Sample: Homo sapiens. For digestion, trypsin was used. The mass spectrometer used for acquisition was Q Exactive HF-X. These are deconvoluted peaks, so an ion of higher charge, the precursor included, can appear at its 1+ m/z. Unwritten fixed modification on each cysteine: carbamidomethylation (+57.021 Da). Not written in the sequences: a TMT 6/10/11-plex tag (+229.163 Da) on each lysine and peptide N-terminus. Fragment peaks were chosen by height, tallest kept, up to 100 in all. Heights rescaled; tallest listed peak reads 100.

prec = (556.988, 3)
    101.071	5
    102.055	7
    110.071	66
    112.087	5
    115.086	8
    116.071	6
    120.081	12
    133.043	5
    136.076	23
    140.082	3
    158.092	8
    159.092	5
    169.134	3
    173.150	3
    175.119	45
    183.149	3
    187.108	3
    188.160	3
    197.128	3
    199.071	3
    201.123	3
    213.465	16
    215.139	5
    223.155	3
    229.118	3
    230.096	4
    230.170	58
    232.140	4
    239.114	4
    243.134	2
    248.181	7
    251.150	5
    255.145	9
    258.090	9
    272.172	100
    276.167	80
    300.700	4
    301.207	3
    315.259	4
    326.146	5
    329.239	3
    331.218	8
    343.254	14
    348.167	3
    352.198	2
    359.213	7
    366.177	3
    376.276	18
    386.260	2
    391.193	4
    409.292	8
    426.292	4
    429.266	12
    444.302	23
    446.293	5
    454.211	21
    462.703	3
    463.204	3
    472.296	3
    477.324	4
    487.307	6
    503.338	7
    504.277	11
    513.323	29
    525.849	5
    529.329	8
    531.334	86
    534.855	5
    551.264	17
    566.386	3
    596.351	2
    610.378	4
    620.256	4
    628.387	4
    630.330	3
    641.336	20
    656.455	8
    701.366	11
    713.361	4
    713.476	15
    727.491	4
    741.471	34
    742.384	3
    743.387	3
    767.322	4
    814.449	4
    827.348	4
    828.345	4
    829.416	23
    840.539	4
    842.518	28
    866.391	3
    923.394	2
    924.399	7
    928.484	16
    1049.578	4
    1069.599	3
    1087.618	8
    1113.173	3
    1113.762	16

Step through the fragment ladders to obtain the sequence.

At charge 3+, a precursor m/z of 556.988 gives a neutral mass of 1667.942 Da.

From a start of water plus a proton (19.018), the y ions read from the C-terminal end:
y1 175.119: +156.101 = R
y2 276.167: +101.048 = T
y3 391.193: +115.026 = D
y4 504.277: +113.084 = L/I
y5 641.336: +137.059 = H
y6 742.384: +101.048 = T
y7 829.416: +87.032 = S
y8 928.484: +99.068 = V
Final y -> MH+: 740.47 = unidentified residues

The b series is read from the N-terminus and starts from a proton (1.007):
b1 343.254: +342.247 = L/I with the terminal +229.16
b2 444.302: +101.048 = T
b3 531.334: +87.032 = S
b4 628.387: +97.053 = P
b5 741.471: +113.084 = L/I
b6 840.539: +99.068 = V

The peptide in the match is LTSPIVSTHLDTR, at 1667.941 Da by calculation. These steps cannot tell L from I.

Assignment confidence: confident
Interpreted peaks:
y1+	175.12
y2+	276.17
y3+	391.19
y4+	504.28
y5+	641.34
y6+	742.38
y7+	829.42
y8+	928.48
b1+	343.25
b2+	444.30
b3+	531.33
b4+	628.39
b5+	741.47
b6+	840.54
y1-NH3+	158.09
b2-H2O+	426.29
b3-H2O+	513.32
b4-H2O+	610.38
a1+	315.26
a3+	503.34
a5+	713.48
internal VS	187.11
internal LD-CO	201.12
internal HL-CO	223.16
internal LD	229.12
internal TH	239.11
internal HL	251.15
internal STH	326.15
internal THL	352.20
internal HLD	366.18
Imm-H	110.07
Imm-R-NH3	112.09
tag ion	230.17